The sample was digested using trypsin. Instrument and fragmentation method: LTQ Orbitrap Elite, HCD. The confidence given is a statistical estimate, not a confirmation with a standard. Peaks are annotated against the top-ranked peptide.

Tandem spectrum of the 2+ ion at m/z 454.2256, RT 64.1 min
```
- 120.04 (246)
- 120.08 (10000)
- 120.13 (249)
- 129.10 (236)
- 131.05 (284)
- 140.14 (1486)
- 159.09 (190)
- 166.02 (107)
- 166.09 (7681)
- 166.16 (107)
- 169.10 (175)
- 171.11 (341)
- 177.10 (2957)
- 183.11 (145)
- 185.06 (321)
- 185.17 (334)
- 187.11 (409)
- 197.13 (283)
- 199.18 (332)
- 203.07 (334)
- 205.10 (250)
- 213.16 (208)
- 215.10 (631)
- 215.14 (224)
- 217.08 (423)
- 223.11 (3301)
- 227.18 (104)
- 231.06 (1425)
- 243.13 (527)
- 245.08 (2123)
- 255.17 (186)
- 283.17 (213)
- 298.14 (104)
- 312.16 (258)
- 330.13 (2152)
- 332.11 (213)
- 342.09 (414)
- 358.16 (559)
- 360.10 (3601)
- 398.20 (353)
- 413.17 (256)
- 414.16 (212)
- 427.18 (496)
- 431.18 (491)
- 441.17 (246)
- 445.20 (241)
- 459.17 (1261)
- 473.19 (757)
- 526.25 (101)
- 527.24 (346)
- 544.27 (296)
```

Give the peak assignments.
166.09 is y1 +F, 223.11 is y2 +G, 215.10 is b2 +VD, 330.13 is b3 +D, 459.17 is b4 +E, 205.10 is y2-H2O, 441.17 is b4-H2O, 187.11 is a2, 431.18 is a4, 171.11 is internal LG, 199.18 is internal IL-CO, 203.07 is internal DD-CO, 215.14 is internal EI-CO, 217.08 is internal DE-CO, 227.18 is internal IL, 231.06 is internal DD, 243.13 is internal EI, 245.08 is internal DE, 342.09 is internal DDE-H2O, 358.16 is internal DEI, 360.10 is internal DDE, 473.19 is internal DDEI, 120.08 is imm. F

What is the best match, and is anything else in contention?
VDDEILGF (confidence 95%)

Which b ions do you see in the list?
b2, b3 and b4.

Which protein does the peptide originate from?
Lamina-associated polypeptide 2, isoform alpha (TMPO, P42166), residues 536 to 543.

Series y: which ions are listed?
y1 and y2.